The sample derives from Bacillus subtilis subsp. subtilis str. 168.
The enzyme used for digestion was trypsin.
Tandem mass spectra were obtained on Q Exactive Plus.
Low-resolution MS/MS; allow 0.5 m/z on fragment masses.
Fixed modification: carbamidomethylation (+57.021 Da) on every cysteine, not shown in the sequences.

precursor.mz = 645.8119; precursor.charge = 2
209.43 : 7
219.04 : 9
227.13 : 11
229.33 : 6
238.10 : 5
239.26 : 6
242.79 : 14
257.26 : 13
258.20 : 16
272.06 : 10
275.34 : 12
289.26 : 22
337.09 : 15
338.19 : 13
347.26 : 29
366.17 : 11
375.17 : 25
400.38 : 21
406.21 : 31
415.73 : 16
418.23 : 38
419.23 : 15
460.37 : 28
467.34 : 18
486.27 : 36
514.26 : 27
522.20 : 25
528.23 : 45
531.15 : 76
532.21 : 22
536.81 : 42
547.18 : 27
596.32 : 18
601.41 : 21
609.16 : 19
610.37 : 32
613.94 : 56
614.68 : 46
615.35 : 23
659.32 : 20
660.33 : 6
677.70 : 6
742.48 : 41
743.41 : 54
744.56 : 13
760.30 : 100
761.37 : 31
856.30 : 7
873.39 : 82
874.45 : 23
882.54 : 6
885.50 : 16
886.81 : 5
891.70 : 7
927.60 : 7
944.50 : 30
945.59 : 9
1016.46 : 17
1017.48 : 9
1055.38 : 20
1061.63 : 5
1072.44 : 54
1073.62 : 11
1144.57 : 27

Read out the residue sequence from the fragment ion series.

The precursor m/z of 645.8119 at charge 2+ translates to a neutral mass of 1289.609 Da.

y-ion series, C-terminus onward, starting at 19.018 (water plus a proton):
y2 275.34: +256.32 = maybe K/Q + K/Q
y3 406.21: +130.87 = M
y ion 760.30: +354.09 = a gap, not read here
y ion 873.39: +113.09 = L/I
y ion 944.50: +71.11 = A
y ion 1072.44: +127.94 = K/Q
Beyond the last y ion, up to the whole peptide (MH+): 218.18 = perhaps A + F, or A + M(+15.99), or M + S (order unknown)

b series, N-terminal end first, starting from the mass of a proton (1.007):
b2 219.04: +218.03 = perhaps A + F, or A + M(+15.99), or M + S (order unknown)
b3 347.26: +128.22 = K/Q
b4 418.23: +70.97 = A
b5 531.15: +112.92 = L/I
b6 659.32: +128.17 = K/Q
b8 885.50: +226.18 = perhaps E + P, or L/I + L/I (order unknown)
b9 1016.46: +130.96 = M
b10 1144.57: +128.11 = K/Q
From the last b ion up to MH+ less water: 128.04 = K/Q

Sequence with mass gaps: [218.03 Da](K/Q)AL(K/Q)[226.18 Da]M(K/Q)(K/Q). L = Leu or Ile.

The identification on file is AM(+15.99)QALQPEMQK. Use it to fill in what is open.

218.03: AM(+15.99), 218.073 by calculation
226.18: PE, 226.095 by calculation
Peptide mass: 1289.611 Da (calculated).

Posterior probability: 99%
Peak labels: 219.04 -> b2; 257.26 -> y2-H2O; 258.20 -> y2-NH3; 275.34 -> y2; 347.26 -> b3; 406.21 -> y3; 418.23 -> b4; 419.23 -> b4 M+1; 514.26 -> b5-NH3; 531.15 -> b5; 532.21 -> b5 M+1; 536.81 -> y9 2+; 610.37 -> y10 2+; 615.35 -> y5-NH3; 659.32 -> b6; 660.33 -> b6 M+1; 760.30 -> y6; 761.37 -> y6 M+1; 856.30 -> y7-NH3; 873.39 -> y7; 874.45 -> y7 M+1; 885.50 -> b8; 927.60 -> y8-NH3; 944.50 -> y8; 945.59 -> y8 M+1; 1016.46 -> b9; 1017.48 -> b9 M+1; 1072.44 -> y9; 1073.62 -> y9 M+1; 1144.57 -> b10